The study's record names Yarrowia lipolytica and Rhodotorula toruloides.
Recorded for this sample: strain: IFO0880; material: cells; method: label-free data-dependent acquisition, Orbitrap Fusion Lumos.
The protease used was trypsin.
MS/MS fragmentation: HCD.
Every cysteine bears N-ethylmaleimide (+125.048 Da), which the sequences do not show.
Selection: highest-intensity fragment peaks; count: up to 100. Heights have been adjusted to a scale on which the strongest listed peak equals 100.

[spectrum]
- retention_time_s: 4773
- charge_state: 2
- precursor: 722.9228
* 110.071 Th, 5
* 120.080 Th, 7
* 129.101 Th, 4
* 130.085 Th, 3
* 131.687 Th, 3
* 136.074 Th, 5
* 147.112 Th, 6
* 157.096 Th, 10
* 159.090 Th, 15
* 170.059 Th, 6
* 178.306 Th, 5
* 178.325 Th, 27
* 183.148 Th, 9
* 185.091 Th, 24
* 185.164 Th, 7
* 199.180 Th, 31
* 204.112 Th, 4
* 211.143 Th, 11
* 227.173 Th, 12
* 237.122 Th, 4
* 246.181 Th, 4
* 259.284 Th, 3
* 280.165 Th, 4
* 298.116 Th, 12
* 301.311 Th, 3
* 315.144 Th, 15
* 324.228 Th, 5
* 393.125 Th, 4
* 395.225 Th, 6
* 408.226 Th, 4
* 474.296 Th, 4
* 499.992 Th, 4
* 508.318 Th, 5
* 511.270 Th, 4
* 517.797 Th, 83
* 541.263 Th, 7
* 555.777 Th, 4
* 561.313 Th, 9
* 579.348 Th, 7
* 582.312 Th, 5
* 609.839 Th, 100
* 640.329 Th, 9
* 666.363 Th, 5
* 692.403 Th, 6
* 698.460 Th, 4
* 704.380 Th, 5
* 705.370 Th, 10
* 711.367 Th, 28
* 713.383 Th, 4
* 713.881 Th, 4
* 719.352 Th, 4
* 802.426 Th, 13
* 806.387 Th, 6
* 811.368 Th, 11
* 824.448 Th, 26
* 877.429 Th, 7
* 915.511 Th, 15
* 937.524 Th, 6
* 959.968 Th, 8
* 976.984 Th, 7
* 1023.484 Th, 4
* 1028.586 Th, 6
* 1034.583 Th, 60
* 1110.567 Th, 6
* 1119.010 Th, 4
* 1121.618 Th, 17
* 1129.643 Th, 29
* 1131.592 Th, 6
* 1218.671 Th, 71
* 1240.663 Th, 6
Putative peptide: LIPSPLLAVYSGSK
Reliability: 0.99
Not ruled out: none in contention
Elemental formula: C68H113N15O19; Precursor mass error: -1.8 ppm; Share of listed intensity explained: 63%; Cleavages seen: 9 of 13; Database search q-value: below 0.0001; Measured neutral mass: 1443.831 Da; Residues the ladder does not order: Y10-S13
Matched peaks: 609.839 is y12++, 517.797 is y10++, 1218.671 is y12+, 1034.583 is y10+, 199.180 is a2+, 711.367 is y7+, 824.448 is y8+, 185.091 is PS internal, 1121.618 is y11+, 227.173 is b2+, 211.143 is IP internal, 157.096 is PS-CO internal, 561.313 is y11++, 183.148 is IP-CO internal, 640.329 is y6+, 579.348 is PSPLLA internal, 541.263 is y5+, 147.112 is y1+, 395.225 is IPSP internal, 937.524 is y9+, 136.074 is imm(Y), 324.228 is b3+, 508.318 is b5+, 129.101 is y1-H2O+, 130.085 is y1-NH3+